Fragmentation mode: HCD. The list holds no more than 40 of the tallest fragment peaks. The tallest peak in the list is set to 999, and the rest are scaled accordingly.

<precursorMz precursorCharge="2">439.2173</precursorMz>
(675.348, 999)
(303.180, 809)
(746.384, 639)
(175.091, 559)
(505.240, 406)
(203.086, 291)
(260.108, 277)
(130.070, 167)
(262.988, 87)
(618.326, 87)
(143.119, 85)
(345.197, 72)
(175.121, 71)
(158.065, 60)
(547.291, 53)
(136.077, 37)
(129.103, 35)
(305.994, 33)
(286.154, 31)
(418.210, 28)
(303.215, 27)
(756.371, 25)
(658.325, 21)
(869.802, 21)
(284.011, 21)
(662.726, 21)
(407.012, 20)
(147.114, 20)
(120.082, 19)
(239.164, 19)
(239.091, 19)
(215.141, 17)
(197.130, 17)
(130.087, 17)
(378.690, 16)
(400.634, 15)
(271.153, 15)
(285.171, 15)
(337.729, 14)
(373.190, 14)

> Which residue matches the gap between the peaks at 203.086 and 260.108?
It works out to 57.022, which fits glycine (G) (residue mass 57.021).

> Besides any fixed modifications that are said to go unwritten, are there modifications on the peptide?
No, nothing to report.

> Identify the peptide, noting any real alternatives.
MAGISDQR 99%

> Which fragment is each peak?
- a2, 175.091
- y1, 175.121
- b2, 203.086
- b3, 260.108
- y2-H2O, 285.171
- y2-NH3, 286.154
- y2, 303.180
- a4, 345.197
- b4, 373.190
- y3, 418.210
- y4, 505.240
- y5, 618.326
- y6-NH3, 658.325
- y6, 675.348
- y7, 746.384